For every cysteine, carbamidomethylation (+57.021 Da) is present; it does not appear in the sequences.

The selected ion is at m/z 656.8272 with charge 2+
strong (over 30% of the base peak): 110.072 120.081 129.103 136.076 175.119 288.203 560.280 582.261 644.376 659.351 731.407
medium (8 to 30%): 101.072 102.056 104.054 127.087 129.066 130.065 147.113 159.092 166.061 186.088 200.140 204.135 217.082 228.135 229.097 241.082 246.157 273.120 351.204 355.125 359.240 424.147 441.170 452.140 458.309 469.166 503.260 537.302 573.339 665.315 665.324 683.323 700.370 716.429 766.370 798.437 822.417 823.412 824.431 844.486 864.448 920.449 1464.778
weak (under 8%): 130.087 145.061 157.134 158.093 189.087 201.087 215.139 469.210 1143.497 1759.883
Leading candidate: (-17.03)-QENNLSADVALR
How sure: 99%
Alternatives: nothing close
Mods: cyclisation to pyroglutamate on the N-terminus
Precursor error: -1.6 ppm
Observed mass: 1311.640 Da
Fragment ions: imm. Q at 101.072, imm. E at 102.056, y1-NH3 at 158.093, y1 at 175.119, b2 at 241.082, y2 at 288.203, b3 at 355.125, y3 at 359.240, a4 at 441.170, b4-NH3 at 452.140, y4 at 458.309, b4 at 469.166, y5 at 573.339, b5 at 582.261, y6 at 644.376, y7 at 731.407, y8 at 844.486

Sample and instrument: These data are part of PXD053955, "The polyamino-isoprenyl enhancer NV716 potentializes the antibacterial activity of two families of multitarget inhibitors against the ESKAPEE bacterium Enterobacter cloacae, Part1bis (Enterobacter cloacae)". Species: Enterobacter cloacae. Sample details: strain: ATCC 23355; material: cell lysate; extract: streptavidin enrichment of click-labelled proteins. Peptides were produced with trypsin as the protease. Mass spectrometer used: Q Exactive Plus. Peaks come from MaxQuant's processed lists, in which most multiply charged fragments are given as 1+.